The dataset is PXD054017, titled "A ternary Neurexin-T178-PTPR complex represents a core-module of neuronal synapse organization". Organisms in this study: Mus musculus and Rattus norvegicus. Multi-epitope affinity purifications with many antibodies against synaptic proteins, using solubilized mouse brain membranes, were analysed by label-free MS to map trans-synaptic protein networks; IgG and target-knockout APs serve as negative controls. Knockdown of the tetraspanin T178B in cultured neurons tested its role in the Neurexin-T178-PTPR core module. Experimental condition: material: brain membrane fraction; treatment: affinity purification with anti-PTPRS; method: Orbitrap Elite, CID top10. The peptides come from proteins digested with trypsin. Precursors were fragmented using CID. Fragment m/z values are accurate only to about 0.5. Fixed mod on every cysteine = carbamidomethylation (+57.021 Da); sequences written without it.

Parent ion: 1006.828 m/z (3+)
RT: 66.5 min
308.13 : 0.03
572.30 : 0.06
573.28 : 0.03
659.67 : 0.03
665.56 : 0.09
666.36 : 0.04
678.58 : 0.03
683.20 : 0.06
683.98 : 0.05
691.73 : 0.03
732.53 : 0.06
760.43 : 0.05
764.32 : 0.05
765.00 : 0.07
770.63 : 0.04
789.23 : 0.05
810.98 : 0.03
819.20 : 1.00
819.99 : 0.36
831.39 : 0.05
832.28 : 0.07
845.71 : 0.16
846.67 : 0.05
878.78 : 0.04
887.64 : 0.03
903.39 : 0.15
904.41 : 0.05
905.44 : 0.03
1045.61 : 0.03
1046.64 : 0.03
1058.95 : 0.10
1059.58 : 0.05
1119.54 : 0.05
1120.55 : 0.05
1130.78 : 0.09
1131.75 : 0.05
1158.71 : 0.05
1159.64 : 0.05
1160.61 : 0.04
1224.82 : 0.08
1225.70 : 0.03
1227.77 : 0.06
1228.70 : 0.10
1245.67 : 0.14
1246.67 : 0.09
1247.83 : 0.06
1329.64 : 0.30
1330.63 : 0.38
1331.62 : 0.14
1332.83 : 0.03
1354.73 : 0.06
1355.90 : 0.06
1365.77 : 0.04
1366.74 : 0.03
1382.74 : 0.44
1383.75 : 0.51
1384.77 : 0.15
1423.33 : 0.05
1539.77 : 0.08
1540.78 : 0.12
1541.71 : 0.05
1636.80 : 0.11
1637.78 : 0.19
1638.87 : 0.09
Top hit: RINFQTPGMLSHPPIPITDMAEHMER [very high]
Formula: C131H208N38O38S3 | Matched intensity: 50% | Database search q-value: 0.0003 | Measured neutral mass: 3017.462 Da
Peak identities: y4 at 572.30 | y4 isotope at 573.28 | y11++ at 665.56 | b6 at 760.43 | y13++ at 770.63 | y14++ at 819.20 | b15++ at 845.71 | y15++ at 887.64 | y7 at 903.39 | y7 isotope at 904.41 | b9 at 1045.61 | b19++ at 1058.95 | y9 at 1119.54 | y9 isotope at 1120.55 | b10 at 1158.71 | b21++ at 1159.64 | b11-NH3 at 1228.70 | b11 at 1245.67 | b11 isotope at 1246.67 | y11 at 1329.64 | a12 at 1354.73 | b12-NH3 at 1365.77 | b12-NH3 isotope at 1366.74 | b12 at 1382.74 | y13 at 1539.77 | y14 at 1636.80